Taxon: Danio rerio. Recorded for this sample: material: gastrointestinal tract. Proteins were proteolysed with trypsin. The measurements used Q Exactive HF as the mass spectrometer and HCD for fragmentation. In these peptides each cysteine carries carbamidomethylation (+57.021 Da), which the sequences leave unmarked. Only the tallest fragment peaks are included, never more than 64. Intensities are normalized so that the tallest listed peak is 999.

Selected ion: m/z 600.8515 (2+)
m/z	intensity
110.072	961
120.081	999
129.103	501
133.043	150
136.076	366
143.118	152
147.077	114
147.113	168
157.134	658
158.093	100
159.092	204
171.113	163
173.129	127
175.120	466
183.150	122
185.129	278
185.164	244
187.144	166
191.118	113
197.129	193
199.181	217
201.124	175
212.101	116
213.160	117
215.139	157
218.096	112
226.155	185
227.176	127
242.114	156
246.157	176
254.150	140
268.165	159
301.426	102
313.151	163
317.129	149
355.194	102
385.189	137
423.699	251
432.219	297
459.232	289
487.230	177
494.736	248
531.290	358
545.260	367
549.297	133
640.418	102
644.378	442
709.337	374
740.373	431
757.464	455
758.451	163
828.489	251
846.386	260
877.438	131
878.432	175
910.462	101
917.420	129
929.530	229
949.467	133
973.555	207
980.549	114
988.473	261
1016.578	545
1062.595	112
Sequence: ALSTAILVGEAR - secure
Monoisotopic mass: 1199.6874 Da; Bonds covered: 9 of 11; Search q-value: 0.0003; Protein: Methylmalonate-semialdehyde/malonate-semialdehyde dehydrogenase [acylating], mitochondrial (aldh6a1, Q6DHT4); Residues: 309-320; Protein's organism: Danio rerio; Neutral mass: 1199.688 Da; Specificity: one end was not made by the enzyme; Residues whose order the peaks leave open: A1-L2, G9-E10
Peak assignments: 157.13 = a2, 1016.58 = y10, 175.12 = y1, 757.46 = y7, 644.38 = y6, 531.29 = y5, 432.22 = y4, 185.13 = b2, 828.49 = y8, 929.53 = y9, 246.16 = y2, 254.15 = b3-H2O, 355.19 = b4-H2O, 158.09 = y1-NH3